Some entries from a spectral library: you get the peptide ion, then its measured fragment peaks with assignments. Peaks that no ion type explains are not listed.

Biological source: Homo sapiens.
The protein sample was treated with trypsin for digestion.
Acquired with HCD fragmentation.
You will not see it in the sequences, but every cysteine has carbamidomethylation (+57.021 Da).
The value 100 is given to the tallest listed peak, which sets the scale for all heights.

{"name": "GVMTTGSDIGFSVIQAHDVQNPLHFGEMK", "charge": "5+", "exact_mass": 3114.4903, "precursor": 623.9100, "peakList": {"110.073": [14.2, "immonium H"], "120.082": [100.0, "immonium F"], "129.103": [77.8, "a2"], "130.088": [13.5, "y1-17"], "147.114": [13.8, "y1"], "157.098": [30.8, "b2"], "159.114": [20.5, "internal SV-28"], "177.104": [43.2, "internal GF-28"], "187.109": [12.7, "internal SV"], "205.100": [28.8, "internal GF"], "233.098": [14.8, "internal MT"], "242.152": [14.9, "internal IQ"], "260.090": [9.7, "internal GSD"], "274.121": [18.1, "internal GFS-18"], "278.155": [40.2, "y2"], "288.140": [11.1, "b3"], "292.132": [16.3, "internal GFS"], "361.138": [25.5, "internal TGSD"], "374.679": [11.2, "y6^2+"], "389.188": [15.6, "b4"], "464.222": [17.0, "y4"], "479.749": [20.6, "y8^2+"], "611.290": [32.4, "y5"], "621.982": [36.6, "y16^3+"], "655.005": [17.0, "y17^3+"], "684.017": [44.6, "y18^3+"], "707.849": [10.1, "y12^2+"], "731.309": [20.5, "b8-18"], "733.040": [13.7, "y19^3+"], "748.350": [52.9, "y6"], "752.048": [22.4, "y20^3+"], "752.382": [36.3, "y20^3+ isotope"], "776.380": [31.8, "y13^2+"], "811.898": [27.5, "y14^2+"], "812.398": [34.7, "y14^2+ isotope"], "866.922": [14.7, "y15-18^2+"], "867.419": [28.9, "y15-17^2+"], "875.930": [22.3, "y15^2+"], "932.470": [46.3, "y16^2+"], "958.489": [35.3, "y8"], "982.004": [16.0, "y17^2+"], "1025.522": [27.1, "y18^2+"], "1072.535": [14.7, "y9"], "1127.564": [20.6, "y20^2+"]}}
Assignment confidence: very strong

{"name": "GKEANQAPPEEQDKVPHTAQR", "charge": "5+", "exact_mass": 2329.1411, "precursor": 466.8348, "peakList": {"169.097": [5.5, "b2-17"], "173.091": [2.9, "internal TA"], "175.119": [21.1, "y1"], "186.124": [8.5, "b2"], "195.113": [8.3, "internal PP"], "199.108": [17.2, "internal PE-28"], "227.102": [8.1, "internal PE"], "235.119": [31.0, "internal PH"], "243.110": [3.2, "internal NQ"], "297.155": [4.0, "b3-18"], "297.661": [6.3, "y5-18^2+"], "306.663": [17.3, "y5^2+"], "324.157": [5.4, "internal PPE"], "346.182": [6.0, "y6-18^2+"], "355.190": [17.9, "y6^2+"], "374.213": [8.4, "y3"], "386.205": [8.5, "b4"], "453.199": [6.1, "internal PPEE"], "457.255": [5.8, "y4-18"], "475.262": [36.0, "y4"], "500.249": [4.7, "b5"], "512.256": [6.1, "y13^3+"], "517.272": [8.8, "y9-18^2+"], "544.607": [13.8, "y14^3+"], "611.286": [5.2, "b6-17"], "612.319": [19.9, "y5"], "628.303": [7.7, "b6"], "691.355": [4.5, "y6-18"], "696.279": [18.5, "internal PPEEQD"], "709.373": [100.0, "y6"]}}
Assignment confidence: very strong